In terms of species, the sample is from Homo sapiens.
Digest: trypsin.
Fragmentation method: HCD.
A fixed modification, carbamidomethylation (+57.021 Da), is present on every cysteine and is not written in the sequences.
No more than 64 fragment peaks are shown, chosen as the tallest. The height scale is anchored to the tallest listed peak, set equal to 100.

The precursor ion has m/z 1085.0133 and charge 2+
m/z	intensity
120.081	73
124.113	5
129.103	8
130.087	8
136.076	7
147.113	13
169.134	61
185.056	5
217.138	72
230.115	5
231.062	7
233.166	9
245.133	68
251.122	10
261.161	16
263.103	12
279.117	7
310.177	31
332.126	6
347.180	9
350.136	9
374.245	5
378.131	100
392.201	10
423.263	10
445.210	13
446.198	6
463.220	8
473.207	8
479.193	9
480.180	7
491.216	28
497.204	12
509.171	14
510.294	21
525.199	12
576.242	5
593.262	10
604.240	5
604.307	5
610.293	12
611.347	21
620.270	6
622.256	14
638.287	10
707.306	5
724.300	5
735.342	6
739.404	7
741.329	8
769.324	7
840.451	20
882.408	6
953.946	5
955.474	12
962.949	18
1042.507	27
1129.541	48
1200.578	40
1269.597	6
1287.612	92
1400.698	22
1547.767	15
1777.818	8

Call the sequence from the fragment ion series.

Given a precursor m/z of 1085.0133 and a charge of 2+, the neutral mass equals 2168.012 Da.

We read the y series from the C-terminus, starting from water plus a proton (19.018):
y1 147.113: +128.095 = K
y2 310.177: +163.064 = Y
y3 423.263: +113.086 = L/I
y4 510.294: +87.031 = S
y5 611.347: +101.053 = T
y6 739.404: +128.057 = Q
y7 840.451: +101.047 = T
y8 955.474: +115.023 = D
y9 1042.507: +87.033 = S
y10 1129.541: +87.034 = S
y11 1200.578: +71.037 = A
y12 1287.612: +87.034 = S
y13 1400.698: +113.086 = L/I
y14 1547.767: +147.069 = F
y16 1777.818: +230.051 = a gap consistent with D + D
How far from the last y ion to MH+? 391.20 = an unread stretch

b ions read from the N-terminal end; the starting point is a proton (1.007):
b2 245.133: +244.126 = a mass that would fit F + P, or L/I + M
b3 392.201: +147.068 = F
b5 622.256: +230.055 = a gap consistent with D + D
b6 769.324: +147.068 = F
b7 882.408: +113.084 = L/I

So far the sequence reads [244.126]F[230.055]FLSASSDTQTSLYK, with masses in place of the unread parts. Mass does not tell L from I, so L stands for either.

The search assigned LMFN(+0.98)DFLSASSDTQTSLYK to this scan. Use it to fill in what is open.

244.126: LM, 244.125 by calculation
230.055: N(+0.98)D, 230.054 by calculation
The peptide's calculated mass is 2167.998 Da.

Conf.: very strong
Peak identities: [(147.113, "y1+ +K"), (310.177, "y2+ +Y"), (423.263, "y3+ +L"), (510.294, "y4+ +S"), (611.347, "y5+ +T"), (739.404, "y6+ +Q"), (840.451, "y7+ +T"), (955.474, "y8+ +D"), (1042.507, "y9+ +S"), (1129.541, "y10+ +S"), (1200.578, "y11+ +A"), (1287.612, "y12+ +S"), (1400.698, "y13+ +L"), (1547.767, "y14+ +F"), (1777.818, "y16+ +N(+0.98)D"), (962.949, "y17++ +F"), (245.133, "b2+ +LM"), (392.201, "b3+ +F"), (622.256, "b5+ +N(+0.98)D"), (769.324, "b6+ +F"), (882.408, "b7+ +L"), (129.103, "y1-H2O+"), (130.087, "y1-NH3+"), (1269.597, "y12-H2O+"), (953.946, "y17-H2O++"), (604.240, "b5-H2O+"), (217.138, "a2+"), (741.329, "a6+"), (230.115, "TQ internal"), (231.062, "N(+0.98)D internal"), (233.166, "FL-CO internal"), (251.122, "MF-CO internal"), (261.161, "FL internal"), (263.103, "FN(+0.98) internal"), (279.117, "MF internal"), (378.131, "FN(+0.98)D internal"), (463.220, "DFLS internal"), (491.216, "N(+0.98)DFL internal"), (509.171, "MFN(+0.98)D internal"), (525.199, "FN(+0.98)DF internal"), (120.081, "immonium F"), (136.076, "immonium Y")]